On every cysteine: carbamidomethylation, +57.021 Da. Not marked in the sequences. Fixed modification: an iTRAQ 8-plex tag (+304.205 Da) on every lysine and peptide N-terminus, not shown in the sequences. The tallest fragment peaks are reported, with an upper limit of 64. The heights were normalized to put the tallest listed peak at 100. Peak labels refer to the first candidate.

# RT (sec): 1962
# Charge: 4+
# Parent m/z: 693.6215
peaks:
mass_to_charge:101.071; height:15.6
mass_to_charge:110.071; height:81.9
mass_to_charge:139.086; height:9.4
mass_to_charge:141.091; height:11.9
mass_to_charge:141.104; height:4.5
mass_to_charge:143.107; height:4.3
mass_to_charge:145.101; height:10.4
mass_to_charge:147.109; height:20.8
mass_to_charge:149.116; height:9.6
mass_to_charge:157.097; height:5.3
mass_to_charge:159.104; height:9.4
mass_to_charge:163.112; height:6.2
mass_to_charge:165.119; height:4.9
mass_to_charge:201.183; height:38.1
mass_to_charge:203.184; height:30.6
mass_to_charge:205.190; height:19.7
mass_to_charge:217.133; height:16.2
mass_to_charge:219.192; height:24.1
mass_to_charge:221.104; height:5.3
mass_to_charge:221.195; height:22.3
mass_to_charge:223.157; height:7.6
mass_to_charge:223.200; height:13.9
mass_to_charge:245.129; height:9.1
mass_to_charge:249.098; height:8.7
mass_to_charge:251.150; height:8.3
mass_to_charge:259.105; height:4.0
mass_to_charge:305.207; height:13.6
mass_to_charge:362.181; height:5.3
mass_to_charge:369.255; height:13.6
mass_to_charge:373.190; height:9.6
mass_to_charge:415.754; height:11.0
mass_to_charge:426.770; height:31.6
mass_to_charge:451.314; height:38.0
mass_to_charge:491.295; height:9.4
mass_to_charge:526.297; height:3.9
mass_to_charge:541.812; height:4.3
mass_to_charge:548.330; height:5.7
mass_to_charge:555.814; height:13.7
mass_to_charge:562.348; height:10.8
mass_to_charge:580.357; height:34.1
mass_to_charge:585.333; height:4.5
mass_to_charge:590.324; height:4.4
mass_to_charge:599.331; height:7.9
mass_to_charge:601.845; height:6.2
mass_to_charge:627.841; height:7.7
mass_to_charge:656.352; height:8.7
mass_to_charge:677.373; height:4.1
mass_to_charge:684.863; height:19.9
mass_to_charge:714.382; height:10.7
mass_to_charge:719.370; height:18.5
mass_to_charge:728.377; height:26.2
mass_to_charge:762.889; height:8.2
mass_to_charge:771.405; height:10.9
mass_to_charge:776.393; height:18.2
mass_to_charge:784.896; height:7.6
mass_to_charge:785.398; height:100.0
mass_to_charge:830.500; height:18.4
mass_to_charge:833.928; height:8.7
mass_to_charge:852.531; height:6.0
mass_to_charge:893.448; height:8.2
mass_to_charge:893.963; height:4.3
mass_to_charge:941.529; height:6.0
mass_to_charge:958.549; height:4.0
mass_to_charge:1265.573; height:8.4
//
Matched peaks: 451.314 [y(1) +K], 580.357 [y(2) +E], 830.500 [y(4) +HL], 415.754 [y(4) 2+], 958.549 [y(5) +Q], 601.845 [y(7) 2+ +PF], 369.255 [b(1) 2+ +K], 852.531 [b(2) +D], 426.770 [b(2) 2+], 491.295 [b(3) 2+ +E], 555.814 [b(4) 2+ +E], 599.331 [b(5) 2+ +S], 627.841 [b(6) 2+ +G], 656.352 [b(7) 2+ +G], 684.863 [b(8) 2+ +G], 728.377 [b(9) 2+ +S], 785.398 [b(10) 2+ +N], 833.928 [b(11) 2+ +P], 562.348 [y(2)-H2O], 941.529 [y(5)-NH3], 590.324 [b(5)-H2O 2+], 719.370 [b(9)-H2O 2+], 776.393 [b(10)-H2O 2+], 217.133 [internal PF-CO], 245.129 [internal PF], 251.150 [internal HL], 259.105 [internal GSN], 101.071 [immonium Q], 110.071 [immonium H]
Top candidate: KDEESGGGSNPFQHLEK
Certainty: 99%
Alternatives: nothing close
Modifications: only the fixed ones
Elemental formula: C99[13C]21H191N32[15N]3O39
Calculated mass: 2770.4654 Da
Mass error: -3.1 ppm
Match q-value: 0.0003
Protein match: Coatomer subunit gamma (COPG1, A0A452E6C8)
Residues: 8-24
Organism: Capra hircus

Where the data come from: Taxon: Capra hircus. Sample details: strain: Anhui white goat; material: ovary; itraq mix: prepubertal and pubertal ovaries. Proteins were cut into peptides with trypsin. MS instrument: Q Exactive HF.